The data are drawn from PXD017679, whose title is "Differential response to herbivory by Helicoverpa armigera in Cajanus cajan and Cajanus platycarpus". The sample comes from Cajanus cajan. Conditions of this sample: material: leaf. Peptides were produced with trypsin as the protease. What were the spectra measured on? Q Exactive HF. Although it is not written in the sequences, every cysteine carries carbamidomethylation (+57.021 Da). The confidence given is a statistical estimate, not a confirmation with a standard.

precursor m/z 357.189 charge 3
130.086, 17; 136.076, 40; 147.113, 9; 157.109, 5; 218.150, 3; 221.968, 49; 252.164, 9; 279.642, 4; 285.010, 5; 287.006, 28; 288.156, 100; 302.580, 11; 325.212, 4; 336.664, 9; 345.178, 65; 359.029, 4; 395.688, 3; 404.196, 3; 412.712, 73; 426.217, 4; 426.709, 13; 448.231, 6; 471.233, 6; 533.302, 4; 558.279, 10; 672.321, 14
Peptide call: RRFDNYAK
Assignment confidence: confident
Modifications: none
Molecular formula: C47H72N16O13
Theoretical neutral mass: 1068.5465 Da
Matched intensity: 58%
From protein: Photosystem I reaction center subunit III (KK1_001676, A0A151SKT6)
Taxon: Cajanus cajan
Residues the ladder does not order: F3-D4
Peaks accounted for: 130.086 -> y1-NH3; 136.076 -> Imm-Y; 147.113 -> y1; 157.109 -> b2^2; 218.150 -> y2; 279.642 -> b4-NH3^2; 288.156 -> b4^2; 336.664 -> b5-NH3^2; 345.178 -> b5^2; 426.709 -> b6^2; 558.279 -> b4-NH3; 672.321 -> b5-NH3